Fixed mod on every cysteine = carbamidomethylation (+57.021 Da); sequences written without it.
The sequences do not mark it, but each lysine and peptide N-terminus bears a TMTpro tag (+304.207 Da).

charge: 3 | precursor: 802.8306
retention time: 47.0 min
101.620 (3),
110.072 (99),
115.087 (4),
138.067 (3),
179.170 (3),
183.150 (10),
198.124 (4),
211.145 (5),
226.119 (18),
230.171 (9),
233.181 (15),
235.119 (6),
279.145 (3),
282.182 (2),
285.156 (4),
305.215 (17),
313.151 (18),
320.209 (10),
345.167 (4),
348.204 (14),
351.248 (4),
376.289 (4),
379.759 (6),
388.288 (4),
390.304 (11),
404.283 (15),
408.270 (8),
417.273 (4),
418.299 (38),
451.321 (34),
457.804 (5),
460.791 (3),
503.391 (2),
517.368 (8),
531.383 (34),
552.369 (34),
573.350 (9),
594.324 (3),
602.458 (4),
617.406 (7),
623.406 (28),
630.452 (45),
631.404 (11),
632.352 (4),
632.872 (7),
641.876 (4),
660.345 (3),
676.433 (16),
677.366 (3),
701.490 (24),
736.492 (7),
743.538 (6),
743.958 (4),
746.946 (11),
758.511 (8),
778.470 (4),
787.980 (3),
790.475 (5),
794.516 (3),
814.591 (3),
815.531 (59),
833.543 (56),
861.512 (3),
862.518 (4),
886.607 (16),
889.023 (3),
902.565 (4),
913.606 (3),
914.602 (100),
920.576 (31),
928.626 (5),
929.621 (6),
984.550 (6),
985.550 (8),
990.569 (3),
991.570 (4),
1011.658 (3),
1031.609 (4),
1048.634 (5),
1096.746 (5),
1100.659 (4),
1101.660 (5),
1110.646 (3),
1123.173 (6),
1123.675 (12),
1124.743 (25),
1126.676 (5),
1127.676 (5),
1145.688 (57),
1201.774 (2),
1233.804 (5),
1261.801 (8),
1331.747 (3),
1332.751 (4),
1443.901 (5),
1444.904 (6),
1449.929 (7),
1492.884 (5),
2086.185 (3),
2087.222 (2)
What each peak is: [(451.321, "y1 +K"), (552.369, "y2 +T"), (623.406, "y3 +A"), (736.492, "y4 +L"), (833.543, "y5 +P"), (417.273, "y5++"), (920.576, "y6 +S"), (460.791, "y6++"), (1048.634, "y7 +Q"), (1145.688, "y8 +P"), (573.350, "y8++"), (641.876, "y9++ +H"), (1492.884, "y11 +PL"), (746.946, "y11++"), (889.023, "y15++"), (418.299, "b1 +L"), (531.383, "b2 +L"), (630.452, "b3 +V"), (701.490, "b4 +A"), (758.511, "b5 +G"), (815.531, "b6 +G"), (914.602, "b7 +V"), (1011.658, "b8 +P"), (1124.743, "b9 +L"), (1261.801, "b10 +H"), (631.404, "b10++"), (743.958, "b12++ +PQ"), (408.270, "y5-H2O++"), (902.565, "y6-H2O"), (1031.609, "y7-NH3"), (1127.676, "y8-H2O"), (632.872, "y9-H2O++"), (778.470, "b13-H2O++"), (390.304, "a1"), (503.391, "a2"), (602.458, "a3"), (886.607, "a7"), (1096.746, "a9"), (1233.804, "a10"), (183.150, "internal PL-CO"), (198.124, "internal PQ-CO"), (211.145, "internal PL"), (226.119, "internal PQ"), (235.119, "internal HP"), (282.182, "internal PLA"), (285.156, "internal VAGG"), (313.151, "internal PQS"), (348.204, "internal PLH"), (594.324, "internal PQSPLA"), (660.345, "internal PLHPQS"), (110.072, "H immonium"), (305.215, "tag ion")]
Peptide matches:
  LLVAGGVPLHPQSPLATK	0.99
PTMs: only the fixed ones
Chemical formula: C99[13C]14H190N24[15N]4O28
Calculated mass: 2405.4655 Da
Mass error: +1.8 ppm
Intensity explained: 78%
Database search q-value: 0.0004
From protein: Histone deacetylase 9 (HDAC9, Q9UKV0)
Protein positions: 410-427
Measured neutral mass: 2405.470 Da
Order not shown by the fragments: none

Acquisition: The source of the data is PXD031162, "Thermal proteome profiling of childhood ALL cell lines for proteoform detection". Organism(s): Homo sapiens. Recorded for this sample: material: cells; health: childhood B cell precursor acute lymphoblastic leukemia; extract: soluble protein after heat treatment; fraction: 56. Protease used: trypsin. Measured on Q Exactive HF (HCD).